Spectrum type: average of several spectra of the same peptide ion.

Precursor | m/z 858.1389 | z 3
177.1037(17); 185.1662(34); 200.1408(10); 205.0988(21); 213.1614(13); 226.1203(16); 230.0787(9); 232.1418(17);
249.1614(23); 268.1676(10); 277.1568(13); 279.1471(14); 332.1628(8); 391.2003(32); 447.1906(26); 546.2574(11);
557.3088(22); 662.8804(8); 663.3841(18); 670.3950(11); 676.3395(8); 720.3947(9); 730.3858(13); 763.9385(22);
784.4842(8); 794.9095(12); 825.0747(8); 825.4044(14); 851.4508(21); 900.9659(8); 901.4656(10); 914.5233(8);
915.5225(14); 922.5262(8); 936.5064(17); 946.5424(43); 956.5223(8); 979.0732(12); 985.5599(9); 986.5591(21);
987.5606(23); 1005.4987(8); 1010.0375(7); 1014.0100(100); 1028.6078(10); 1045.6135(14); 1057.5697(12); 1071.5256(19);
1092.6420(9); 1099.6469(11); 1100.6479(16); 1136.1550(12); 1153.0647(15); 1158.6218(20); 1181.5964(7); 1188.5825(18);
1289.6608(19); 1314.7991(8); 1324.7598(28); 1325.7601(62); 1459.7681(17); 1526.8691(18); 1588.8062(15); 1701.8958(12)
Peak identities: 946.5424 -> y8, 1045.6135 -> y9, 1314.7991 -> y12, 1526.8691 -> y14, 763.9385 -> y14++, 277.1568 -> b2, 391.2003 -> b3, 249.1614 -> a2
Plausible peptides:
1) YINIGVAVDTPN[Deamidated]GLVVPVFKDVNK (prob. 0.90)
Mods: deamidation on N12
Molecular formula: C119H190N28O35
Calculated monoisotopic mass: 2571.3948 Da
Organism: Escherichia coli

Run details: The sample was sourced from Escherichia coli. Fragmentation | HCD.